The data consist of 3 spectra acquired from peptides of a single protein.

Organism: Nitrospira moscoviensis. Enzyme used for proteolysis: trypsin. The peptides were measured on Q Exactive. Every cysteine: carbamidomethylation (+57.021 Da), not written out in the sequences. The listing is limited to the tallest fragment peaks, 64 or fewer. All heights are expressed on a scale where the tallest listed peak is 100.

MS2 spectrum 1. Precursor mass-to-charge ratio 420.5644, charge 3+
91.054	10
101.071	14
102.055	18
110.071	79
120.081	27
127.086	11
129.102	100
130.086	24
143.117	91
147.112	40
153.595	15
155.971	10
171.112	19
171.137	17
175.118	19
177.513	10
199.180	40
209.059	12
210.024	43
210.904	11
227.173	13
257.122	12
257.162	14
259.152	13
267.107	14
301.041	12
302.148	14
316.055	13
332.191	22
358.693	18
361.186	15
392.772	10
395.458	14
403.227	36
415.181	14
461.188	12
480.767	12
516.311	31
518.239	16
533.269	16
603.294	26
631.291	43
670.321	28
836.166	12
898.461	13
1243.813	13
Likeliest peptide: GLEHGHILAGQK
ID confidence: near certain, 99%
Ions assigned:
91.054	10	unknown
101.071	14	immonium Q
102.055	18	immonium E
110.071	79	immonium H
120.081	27	unknown
127.086	11	unknown
129.102	100	y1-H2O
130.086	24	y1-NH3
143.117	91	a2
147.112	40	y1
153.595	15	unknown
155.971	10	unknown
171.112	19	b2
171.137	17	unknown
175.118	19	unknown
177.513	10	unknown
199.180	40	unknown
209.059	12	unknown
210.024	43	unknown
210.904	11	unknown
227.173	13	unknown
257.122	12	internal AGQ
257.162	14	unknown
259.152	13	unknown
267.107	14	unknown
301.041	12	unknown
302.148	14	unknown
316.055	13	unknown
332.191	22	y3
358.693	18	unknown
361.186	15	unknown
392.772	10	unknown
395.458	14	unknown
403.227	36	y4
415.181	14	unknown
461.188	12	internal EHGH
480.767	12	y9^2
516.311	31	y5
518.239	16	unknown
533.269	16	unknown
603.294	26	a6
631.291	43	b6
670.321	28	unknown
836.166	12	unknown
898.461	13	unknown
1243.813	13	unknown

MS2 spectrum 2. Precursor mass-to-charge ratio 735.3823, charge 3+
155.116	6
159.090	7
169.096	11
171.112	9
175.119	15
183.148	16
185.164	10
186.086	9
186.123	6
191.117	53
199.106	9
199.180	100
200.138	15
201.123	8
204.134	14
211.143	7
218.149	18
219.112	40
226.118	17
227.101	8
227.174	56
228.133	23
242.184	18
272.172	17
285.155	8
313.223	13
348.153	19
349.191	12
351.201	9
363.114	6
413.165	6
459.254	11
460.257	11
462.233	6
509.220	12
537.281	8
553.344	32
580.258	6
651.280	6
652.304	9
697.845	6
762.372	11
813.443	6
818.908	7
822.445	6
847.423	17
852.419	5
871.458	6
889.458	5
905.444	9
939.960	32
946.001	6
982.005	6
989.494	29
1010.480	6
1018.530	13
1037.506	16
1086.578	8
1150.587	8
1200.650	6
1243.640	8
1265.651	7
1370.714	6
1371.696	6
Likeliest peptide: LIVGQGLEEVRPYVAACMAK
ID confidence: very likely, 90%
Ions assigned:
155.116	6	unknown
159.090	7	unknown
169.096	11	unknown
171.112	9	unknown
175.119	15	unknown
183.148	16	unknown
185.164	10	unknown
186.086	9	unknown
186.123	6	unknown
191.117	53	unknown
199.106	9	unknown
199.180	100	a2
200.138	15	y2-H2O
201.123	8	y2-NH3
204.134	14	unknown
211.143	7	unknown
218.149	18	y2
219.112	40	unknown
226.118	17	unknown
227.101	8	unknown
227.174	56	b2
228.133	23	unknown
242.184	18	unknown
272.172	17	unknown
285.155	8	internal VGQ
313.223	13	unknown
348.153	19	unknown
349.191	12	y3
351.201	9	unknown
363.114	6	internal ACM
413.165	6	unknown
459.254	11	unknown
460.257	11	unknown
462.233	6	unknown
509.220	12	y4
537.281	8	unknown
553.344	32	unknown
580.258	6	y5
651.280	6	unknown
652.304	9	unknown
697.845	6	y12^2
762.372	11	y13^2
813.443	6	unknown
818.908	7	y14^2
822.445	6	unknown
847.423	17	y15^2
852.419	5	unknown
871.458	6	unknown
889.458	5	unknown
905.444	9	unknown
939.960	32	y17^2
946.001	6	unknown
982.005	6	unknown
989.494	29	y18^2
1010.480	6	y9
1018.530	13	unknown
1037.506	16	unknown
1086.578	8	unknown
1150.587	8	unknown
1200.650	6	unknown
1243.640	8	unknown
1265.651	7	y11
1370.714	6	unknown
1371.696	6	unknown
Probably mixed in: IKAPISSDKLIGQTVDWFGK [z=3] - y2 204.134, b2 242.184, b3 313.223, y3 351.201, y4 537.281, y5 652.304, y7 852.419, y9 1037.506, y10 1150.587

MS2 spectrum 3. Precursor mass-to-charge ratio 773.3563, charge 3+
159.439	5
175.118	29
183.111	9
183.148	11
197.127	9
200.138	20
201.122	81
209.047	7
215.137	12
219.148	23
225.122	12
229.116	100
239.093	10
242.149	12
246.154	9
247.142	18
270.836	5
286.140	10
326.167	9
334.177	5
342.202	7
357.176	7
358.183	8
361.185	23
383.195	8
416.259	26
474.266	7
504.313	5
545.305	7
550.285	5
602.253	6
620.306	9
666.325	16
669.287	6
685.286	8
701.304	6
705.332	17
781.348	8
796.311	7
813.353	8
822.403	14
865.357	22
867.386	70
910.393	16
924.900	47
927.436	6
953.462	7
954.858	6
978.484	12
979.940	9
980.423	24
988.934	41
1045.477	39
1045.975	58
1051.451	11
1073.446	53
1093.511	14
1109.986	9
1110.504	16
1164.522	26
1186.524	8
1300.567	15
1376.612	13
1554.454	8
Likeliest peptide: VELQDSNRPDLWCCEGIAR
ID confidence: near certain, 99%
Ions assigned:
159.439	5	unknown
175.118	29	y1
183.111	9	unknown
183.148	11	unknown
197.127	9	unknown
200.138	20	unknown
201.122	81	a2
209.047	7	unknown
215.137	12	unknown
219.148	23	unknown
225.122	12	unknown
229.116	100	b2
239.093	10	unknown
242.149	12	unknown
246.154	9	y2
247.142	18	unknown
270.836	5	unknown
286.140	10	unknown
326.167	9	internal PDL
334.177	5	unknown
342.202	7	b3
357.176	7	internal LQD
358.183	8	internal SNR
361.185	23	unknown
383.195	8	unknown
416.259	26	y4
474.266	7	unknown
504.313	5	unknown
545.305	7	y5
550.285	5	unknown
602.253	6	unknown
620.306	9	unknown
666.325	16	unknown
669.287	6	unknown
685.286	8	unknown
701.304	6	unknown
705.332	17	y6
781.348	8	unknown
796.311	7	unknown
813.353	8	unknown
822.403	14	unknown
865.357	22	y7
867.386	70	y14^2
910.393	16	unknown
924.900	47	y15^2
927.436	6	unknown
953.462	7	unknown
954.858	6	unknown
978.484	12	unknown
979.940	9	y16-H2O^2
980.423	24	b16^2
988.934	41	y16^2
1045.477	39	y17^2
1045.975	58	y17^2 isotope
1051.451	11	y8
1073.446	53	unknown
1093.511	14	unknown
1109.986	9	y18^2
1110.504	16	unknown
1164.522	26	y9
1186.524	8	unknown
1300.567	15	unknown
1376.612	13	y11
1554.454	8	unknown
Probably mixed in: LAGPLDGVTTAECLK [z=2] - b3 242.149, y5 620.306, y7 822.403, y9 978.484, y10 1093.511

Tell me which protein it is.
phenylalanine--tRNA ligase (pheT, A0A0K2G731).

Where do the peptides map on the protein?
VELQDSNRPDLWCCEGIAR (51-69), LIVGQGLEEVRPYVAACMAK (95-114), GLEHGHILAGQK (191-202).

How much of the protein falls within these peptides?
9%, that is 51 of 571 residues.